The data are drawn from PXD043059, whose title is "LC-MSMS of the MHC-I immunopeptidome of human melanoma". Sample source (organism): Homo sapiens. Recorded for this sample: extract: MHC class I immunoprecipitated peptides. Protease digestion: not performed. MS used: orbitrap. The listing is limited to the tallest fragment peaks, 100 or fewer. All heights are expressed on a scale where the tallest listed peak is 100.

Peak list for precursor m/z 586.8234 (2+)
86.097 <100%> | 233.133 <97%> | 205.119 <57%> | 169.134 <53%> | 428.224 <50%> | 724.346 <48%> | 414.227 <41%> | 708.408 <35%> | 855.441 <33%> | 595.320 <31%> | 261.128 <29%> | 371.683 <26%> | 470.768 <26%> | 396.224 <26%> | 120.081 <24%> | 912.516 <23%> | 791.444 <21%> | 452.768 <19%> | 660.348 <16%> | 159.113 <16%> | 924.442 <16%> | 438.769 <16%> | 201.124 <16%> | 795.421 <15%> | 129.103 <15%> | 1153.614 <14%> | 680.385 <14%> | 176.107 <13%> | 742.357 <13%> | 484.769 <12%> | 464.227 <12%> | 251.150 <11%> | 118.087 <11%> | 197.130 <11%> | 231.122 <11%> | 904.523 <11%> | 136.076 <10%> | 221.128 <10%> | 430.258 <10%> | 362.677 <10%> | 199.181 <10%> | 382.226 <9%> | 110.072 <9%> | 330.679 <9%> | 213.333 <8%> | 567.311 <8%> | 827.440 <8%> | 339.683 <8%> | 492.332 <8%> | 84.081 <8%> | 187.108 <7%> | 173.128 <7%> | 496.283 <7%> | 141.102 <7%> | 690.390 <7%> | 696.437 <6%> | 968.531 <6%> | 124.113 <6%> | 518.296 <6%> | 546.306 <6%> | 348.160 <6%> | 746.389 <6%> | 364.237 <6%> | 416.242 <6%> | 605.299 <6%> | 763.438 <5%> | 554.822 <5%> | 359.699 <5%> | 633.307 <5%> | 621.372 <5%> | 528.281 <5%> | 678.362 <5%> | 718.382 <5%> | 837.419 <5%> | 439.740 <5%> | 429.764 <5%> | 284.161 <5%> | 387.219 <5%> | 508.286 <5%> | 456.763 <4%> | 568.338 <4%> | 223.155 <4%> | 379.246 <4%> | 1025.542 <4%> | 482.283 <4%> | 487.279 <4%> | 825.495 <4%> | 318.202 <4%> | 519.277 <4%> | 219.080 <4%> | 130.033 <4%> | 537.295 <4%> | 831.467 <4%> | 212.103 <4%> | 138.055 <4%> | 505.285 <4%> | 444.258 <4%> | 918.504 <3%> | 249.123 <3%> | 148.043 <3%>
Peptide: M(+15.99)LSEKHLISV
Match probability: 0.99
Calculated monoisotopic mass: 1171.6271 Da; Precursor error: +4.4 ppm; Backbone bonds with an ion: 8 of 9; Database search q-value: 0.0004; Source protein: SH3KBP1-binding protein 1 (SHKBP1, Q8TBC3); Protein positions: 437-446; Protein's organism: Homo sapiens; Order not shown by the fragments: M1-L2
Identified fragments:
mz,ion
118.087,y1
205.119,y2
318.202,y3
696.437,y6
825.495,y7
912.516,y8
456.763,y8++
261.128,b2
348.160,b3
605.299,b5
742.357,b6
371.683,b6++
855.441,b7
428.224,b7++
968.531,b8
484.769,b8++
528.281,b9++
187.108,y2-H2O
197.130,b2-CH4SO
284.161,b3-CH4SO
678.362,b6-CH4SO
724.346,b6-H2O
362.677,b6-H2O++
791.444,b7-CH4SO
904.523,b8-CH4SO
519.277,b9-H2O++
233.133,a2
554.822,precursor-CH4SO++
173.128,internal LS-CO
201.124,internal LS
223.155,internal HL-CO
251.150,internal HL
364.237,internal HLI
379.246,internal KHL
492.332,internal KHLI
508.286,internal EKHL
84.081,K-NH3 immonium
86.097,L/I immonium
110.072,H immonium